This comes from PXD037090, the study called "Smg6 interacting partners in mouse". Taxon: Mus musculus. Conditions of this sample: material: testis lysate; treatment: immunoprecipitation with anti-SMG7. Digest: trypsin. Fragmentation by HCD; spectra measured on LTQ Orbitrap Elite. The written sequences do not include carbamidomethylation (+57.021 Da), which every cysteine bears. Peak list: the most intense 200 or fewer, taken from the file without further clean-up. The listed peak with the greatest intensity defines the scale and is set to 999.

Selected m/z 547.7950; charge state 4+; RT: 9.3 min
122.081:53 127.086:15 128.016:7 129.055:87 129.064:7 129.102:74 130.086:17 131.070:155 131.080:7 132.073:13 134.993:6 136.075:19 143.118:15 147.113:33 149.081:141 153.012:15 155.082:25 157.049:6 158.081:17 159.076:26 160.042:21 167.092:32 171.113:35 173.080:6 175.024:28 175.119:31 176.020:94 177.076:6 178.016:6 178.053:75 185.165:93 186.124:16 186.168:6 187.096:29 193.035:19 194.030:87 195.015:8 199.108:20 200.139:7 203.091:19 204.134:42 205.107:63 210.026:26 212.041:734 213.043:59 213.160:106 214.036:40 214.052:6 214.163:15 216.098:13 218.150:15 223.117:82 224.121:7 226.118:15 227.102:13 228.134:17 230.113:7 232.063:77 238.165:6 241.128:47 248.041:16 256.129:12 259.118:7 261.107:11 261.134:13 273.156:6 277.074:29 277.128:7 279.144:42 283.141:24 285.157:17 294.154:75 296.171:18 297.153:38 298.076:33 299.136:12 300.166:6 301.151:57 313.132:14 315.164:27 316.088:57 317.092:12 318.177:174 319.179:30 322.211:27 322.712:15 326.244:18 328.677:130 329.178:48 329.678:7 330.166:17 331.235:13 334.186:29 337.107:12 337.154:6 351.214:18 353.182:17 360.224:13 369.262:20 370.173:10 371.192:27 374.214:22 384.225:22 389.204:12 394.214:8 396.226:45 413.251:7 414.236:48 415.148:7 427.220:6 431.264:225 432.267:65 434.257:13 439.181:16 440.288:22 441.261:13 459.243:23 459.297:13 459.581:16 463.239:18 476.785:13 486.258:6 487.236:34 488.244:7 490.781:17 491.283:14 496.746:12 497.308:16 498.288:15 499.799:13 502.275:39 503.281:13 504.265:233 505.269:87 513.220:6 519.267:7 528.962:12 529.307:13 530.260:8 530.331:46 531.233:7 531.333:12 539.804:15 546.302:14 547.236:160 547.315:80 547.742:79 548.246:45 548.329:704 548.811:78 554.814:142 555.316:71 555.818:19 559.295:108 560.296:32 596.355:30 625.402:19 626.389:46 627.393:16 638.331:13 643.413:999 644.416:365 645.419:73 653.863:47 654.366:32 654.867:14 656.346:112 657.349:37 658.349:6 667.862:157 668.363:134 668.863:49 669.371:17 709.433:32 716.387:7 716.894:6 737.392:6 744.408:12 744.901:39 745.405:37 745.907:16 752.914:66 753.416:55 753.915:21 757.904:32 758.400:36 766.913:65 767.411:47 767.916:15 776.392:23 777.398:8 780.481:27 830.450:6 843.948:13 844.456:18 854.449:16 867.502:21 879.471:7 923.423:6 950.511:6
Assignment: VLRPAGRTEQPEPTPGAGGAAR, probability 90%
Elemental formula: C92H154N32O30
Intensity explained: 18%
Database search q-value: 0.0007
Measured neutral mass: 2187.151 Da
Peak annotations:
ion	m/z
y1	175.119
a2	185.165
a2 isotope	186.168
b2	213.160
b2 isotope	214.163
y3-NH3	300.166
y8++	328.677
y8++ isotope	329.178
y8++ 2nd isotope	329.678
b3	369.262
y4	374.214
b9++	490.781
b9++ isotope	491.283
y6	502.275
y6 isotope	503.281
b10++	554.814
b10++ isotope	555.316
b10++ 2nd isotope	555.818
y7	559.295
y7 isotope	560.296
y8	656.346
y8 isotope	657.349
y8 2nd isotope	658.349
b12++	667.862
b12++ isotope	668.363
b12++ 2nd isotope	668.863
b12++ 3rd isotope	669.371
b13++	716.387
b13++ isotope	716.894
b14-H2O++	757.904
b14-NH3++	758.400
b14++	766.913
b14++ isotope	767.411
b14++ 2nd isotope	767.916
b16++	843.948
b16++ isotope	844.456
y10	854.449
b17++	879.471